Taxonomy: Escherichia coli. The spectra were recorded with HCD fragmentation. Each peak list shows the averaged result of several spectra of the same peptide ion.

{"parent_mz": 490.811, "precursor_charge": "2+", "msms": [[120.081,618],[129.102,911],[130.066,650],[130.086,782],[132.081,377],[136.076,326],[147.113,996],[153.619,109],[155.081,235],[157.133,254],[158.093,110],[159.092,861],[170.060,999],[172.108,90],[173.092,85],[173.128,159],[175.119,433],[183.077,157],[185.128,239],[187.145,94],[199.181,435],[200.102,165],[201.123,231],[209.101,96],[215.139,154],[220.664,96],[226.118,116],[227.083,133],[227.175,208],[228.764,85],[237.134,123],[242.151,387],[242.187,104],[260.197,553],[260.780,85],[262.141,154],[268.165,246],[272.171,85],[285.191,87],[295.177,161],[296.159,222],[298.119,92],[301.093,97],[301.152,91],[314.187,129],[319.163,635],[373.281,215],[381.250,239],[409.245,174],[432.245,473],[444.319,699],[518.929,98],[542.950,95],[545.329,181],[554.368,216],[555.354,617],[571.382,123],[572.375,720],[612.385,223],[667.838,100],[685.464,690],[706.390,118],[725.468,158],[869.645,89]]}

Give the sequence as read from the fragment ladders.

For precursor m/z 490.811 and charge 2+: neutral mass 979.607 Da.

y series read C-terminus first; origin at water plus a proton (19.018):
y1 147.113: +128.095 = K
y2 260.197: +113.084 = L/I
y3 373.281: +113.084 = L/I
y4 444.319: +71.038 = A
y5 572.375: +128.056 = Q
y6 685.464: +113.089 = L/I
Step from the last y ion to MH+: 295.15 = a gap (residues unknown)

b series read N-terminus first; origin at a proton (1.007):
b? 183.077: +182.070 = a gap (residues unknown)
b? 296.159: +113.082 = L/I
b? 409.245: +113.086 = L/I

These steps get as far as {182.070}LLQALLK, leaving the gaps open. L is written for L/I.

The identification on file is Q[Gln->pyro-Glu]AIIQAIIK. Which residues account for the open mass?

- Q[Gln->pyro-Glu]A: calculated 182.069, observed 182.070
Peptide mass: 979.607 Da (calculated).

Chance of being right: 99%
Ions assigned: 129.102 is y1-H2O; 130.086 is y1-NH3; 147.113 is y1; 155.081 is a2; 183.077 is b2; 242.187 is y2-H2O; 260.197 is y2; 268.165 is a3; 296.159 is b3; 373.281 is y3; 381.250 is a4; 409.245 is b4; 444.319 is y4; 555.354 is y5-NH3; 572.375 is y5; 685.464 is y6